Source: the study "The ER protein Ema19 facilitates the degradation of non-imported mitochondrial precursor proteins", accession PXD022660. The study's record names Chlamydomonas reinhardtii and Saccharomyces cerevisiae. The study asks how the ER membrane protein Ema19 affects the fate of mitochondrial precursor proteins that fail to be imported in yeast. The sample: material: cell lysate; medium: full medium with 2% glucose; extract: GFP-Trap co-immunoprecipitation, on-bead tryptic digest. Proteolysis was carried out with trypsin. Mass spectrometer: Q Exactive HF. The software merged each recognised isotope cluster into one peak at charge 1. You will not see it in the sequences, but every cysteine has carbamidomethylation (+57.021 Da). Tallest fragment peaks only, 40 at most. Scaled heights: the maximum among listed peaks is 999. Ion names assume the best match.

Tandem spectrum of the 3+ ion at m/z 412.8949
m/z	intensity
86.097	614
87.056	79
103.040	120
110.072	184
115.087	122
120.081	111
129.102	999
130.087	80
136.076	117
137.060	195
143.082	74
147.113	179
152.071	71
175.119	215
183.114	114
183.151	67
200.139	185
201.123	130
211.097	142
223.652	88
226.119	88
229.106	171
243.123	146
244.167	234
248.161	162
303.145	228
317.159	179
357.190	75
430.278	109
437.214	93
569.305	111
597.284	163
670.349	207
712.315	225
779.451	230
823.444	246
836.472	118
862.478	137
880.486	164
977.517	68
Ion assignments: 147.113 y1 +K; 244.167 y2 +P; 569.305 y5 +HST; 670.349 y6 +T; 880.486 y8 +PL; 357.190 b3 +[+43.0058]-AKN; 129.102 y1-18; 130.087 y1-17; 862.478 y8-18; 977.517 y9-17; 226.119 b2-17; 437.214 b4-17; 87.056 a1; 86.097 imm. L/I; 110.072 imm. H
Peptide call: [+43.0058]-AKNPLTHSTPK
Estimated probability: 80%
Next best: n/a
Measured neutral mass: 1235.663 Da